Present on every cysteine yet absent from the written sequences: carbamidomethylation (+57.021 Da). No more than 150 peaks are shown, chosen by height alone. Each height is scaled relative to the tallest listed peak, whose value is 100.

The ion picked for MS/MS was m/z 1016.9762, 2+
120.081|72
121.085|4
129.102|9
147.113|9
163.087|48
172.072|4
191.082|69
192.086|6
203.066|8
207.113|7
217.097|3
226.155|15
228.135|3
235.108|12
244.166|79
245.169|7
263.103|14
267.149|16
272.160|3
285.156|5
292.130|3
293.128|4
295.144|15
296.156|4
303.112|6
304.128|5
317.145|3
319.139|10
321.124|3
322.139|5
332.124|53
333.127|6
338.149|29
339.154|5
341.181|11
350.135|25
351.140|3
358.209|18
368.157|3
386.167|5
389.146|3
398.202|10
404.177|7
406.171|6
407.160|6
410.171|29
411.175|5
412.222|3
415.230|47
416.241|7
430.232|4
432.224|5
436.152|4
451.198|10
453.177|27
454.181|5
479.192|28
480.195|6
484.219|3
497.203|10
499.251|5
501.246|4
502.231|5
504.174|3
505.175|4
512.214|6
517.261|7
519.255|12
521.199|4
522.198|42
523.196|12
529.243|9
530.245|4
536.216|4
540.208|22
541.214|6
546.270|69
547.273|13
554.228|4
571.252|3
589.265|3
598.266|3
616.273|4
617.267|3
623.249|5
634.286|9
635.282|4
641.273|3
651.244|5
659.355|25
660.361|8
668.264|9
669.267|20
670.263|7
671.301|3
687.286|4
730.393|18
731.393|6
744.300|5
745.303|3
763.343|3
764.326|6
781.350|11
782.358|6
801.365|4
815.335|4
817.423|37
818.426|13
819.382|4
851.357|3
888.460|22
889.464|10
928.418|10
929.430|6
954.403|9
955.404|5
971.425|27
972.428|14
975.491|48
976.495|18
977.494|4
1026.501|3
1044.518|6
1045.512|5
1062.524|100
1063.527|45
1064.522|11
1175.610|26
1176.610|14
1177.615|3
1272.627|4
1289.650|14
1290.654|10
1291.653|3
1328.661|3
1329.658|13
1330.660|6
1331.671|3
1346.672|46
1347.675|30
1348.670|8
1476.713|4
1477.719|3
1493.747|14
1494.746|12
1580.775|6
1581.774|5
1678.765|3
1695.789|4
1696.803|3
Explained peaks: 147.113 = y1 | 244.166 = y2 | 358.209 = y3 | 415.230 = y4 | 546.270 = y5 | 659.355 = y6 | 730.393 = y7 | 817.423 = y8 | 888.460 = y9 | 975.491 = y10 | 1062.524 = y11 | 1175.610 = y12 | 1289.650 = y13 | 1346.672 = y14 | 1493.747 = y15 | 1580.775 = y16 | 1695.789 = y17 | 191.082 = b1 | 338.149 = b2 | 453.177 = b3 | 540.208 = b4 | 744.300 = b6 | 971.425 = b8 | 129.102 = y1-H2O | 226.155 = y2-H2O | 341.181 = y3-NH3 | 398.202 = y4-NH3 | 529.243 = y5-NH3 | 1044.518 = y11-H2O | 1272.627 = y13-NH3 | 1328.661 = y14-H2O | 1329.658 = y14-NH3 | 1476.713 = y15-NH3 | 1678.765 = y17-NH3 | 522.198 = b4-H2O | 669.267 = b5-H2O | 954.403 = b8-NH3 | 163.087 = a1 | 512.214 = a4 | 172.072 = internal GN | 203.066 = internal DS | 207.113 = internal SF-CO | 217.097 = internal SF-H2O | 228.135 = internal NL | 235.108 = internal SF | 263.103 = internal FD | 272.160 = internal SAI | 285.156 = internal GNL | 292.130 = internal SFG | 303.112 = internal MGN | 317.145 = internal SASA | 319.139 = internal FGN | 332.124 = internal FDS-H2O | 350.135 = internal FDS | 406.171 = internal SFGN | 432.224 = internal FGNL | 497.203 = internal FDSF | 120.081 = imm. F | 121.085 = imm. F M+1 | 192.086 = b1 M+1 | 245.169 = y2 M+1 | 333.127 = internal FDS-H2O M+1 | 339.154 = b2 M+1 | 351.140 = internal FDS M+1 | 454.181 = b3 M+1 | 530.245 = y5-NH3 M+1 | 541.214 = b4 M+1 | 547.273 = y5 M+1 | 660.361 = y6 M+1 | 731.393 = y7 M+1 | 745.303 = b6 M+1 | 818.426 = y8 M+1 | 889.464 = y9 M+1 | 955.404 = b8-NH3 M+1 | 972.428 = b8 M+1 | 976.495 = y10 M+1 | 977.494 = y10 M+2 | 1045.512 = y11-H2O M+1 | 1063.527 = y11 M+1 | 1064.522 = y11 M+2 | 1176.610 = y12 M+1 | 1177.615 = y12 M+2 | 1290.654 = y13 M+1 | 1291.653 = y13 M+2 | 1330.660 = y14-NH3 M+1 | 1331.671 = y14-NH3 M+2 | 1347.675 = y14 M+1 | 1348.670 = y14 M+2 | 1477.719 = y15-NH3 M+1 | 1494.746 = y15 M+1 | 1581.774 = y16 M+1 | 1696.803 = y17 M+1
Proposed sequence: [Carbamyl]-FFDSFGNLSSASAIMGNPK - probable
Mods: carbamylation on the N-terminus
Formula: C90H133N23O29S
Error: +0.9 ppm
Matched intensity: 81%
Precursor neutral mass: 2031.938 Da
Order taken from the database: none

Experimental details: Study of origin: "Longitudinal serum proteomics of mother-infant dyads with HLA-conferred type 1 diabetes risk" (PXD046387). The sample under study is from Homo sapiens. Recorded for this sample: material: cord blood serum; clinical group: HLA-conferred type 1 diabetes risk; time: birth. Cleaved with trypsin. The peptide ions were fragmented by HCD; the mass spectrometer was Q Exactive HF.